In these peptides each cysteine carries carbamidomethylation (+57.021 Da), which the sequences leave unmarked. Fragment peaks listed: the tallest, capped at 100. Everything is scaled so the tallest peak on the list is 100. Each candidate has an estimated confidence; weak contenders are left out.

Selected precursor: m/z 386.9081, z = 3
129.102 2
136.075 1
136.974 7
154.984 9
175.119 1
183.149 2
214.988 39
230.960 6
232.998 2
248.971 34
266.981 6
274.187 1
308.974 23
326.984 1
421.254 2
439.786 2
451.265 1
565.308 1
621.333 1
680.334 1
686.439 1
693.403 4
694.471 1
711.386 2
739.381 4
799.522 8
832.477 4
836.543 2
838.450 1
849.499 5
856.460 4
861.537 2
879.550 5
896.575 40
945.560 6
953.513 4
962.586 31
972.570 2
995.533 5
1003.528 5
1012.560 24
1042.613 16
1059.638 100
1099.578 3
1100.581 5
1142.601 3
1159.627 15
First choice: VPIRKNLRY, 0.99
Mods: none; Chemical formula: C53H91N17O12; Monoisotopic mass: 1157.7033 Da; Share of listed intensity explained: 38%; Cleavages seen: 6 of 8; Source protein: NFX1-type zinc finger-containing protein 1 (ZNFX1, Q9P2E3); Order not shown by the fragments: L7-Y9
Assignments: 136.075 [imm(Y)] | 451.265 [y3] | 565.308 [y4] | 693.403 [y5] | 832.477 [y6-17] | 849.499 [y6] | 945.560 [y7-17] | 962.586 [y7] | 1042.613 [y8-17] | 1059.638 [y8]

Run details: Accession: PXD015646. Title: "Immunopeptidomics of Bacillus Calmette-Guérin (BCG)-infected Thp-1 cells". Recorded for this sample: organism: Homo sapiens infected with Mycobacterium bovis BCG; strain: THP-1; material: macrophage-like cells (PMA-differentiated); treatment: infection with BCG-GFP; extract: HLA class I-bound peptides (W6/32 immunoprecipitation); fraction: pooled even HPLC fractions. Note that the peptides were measured with no protease digestion. Data acquired on Orbitrap Fusion Lumos.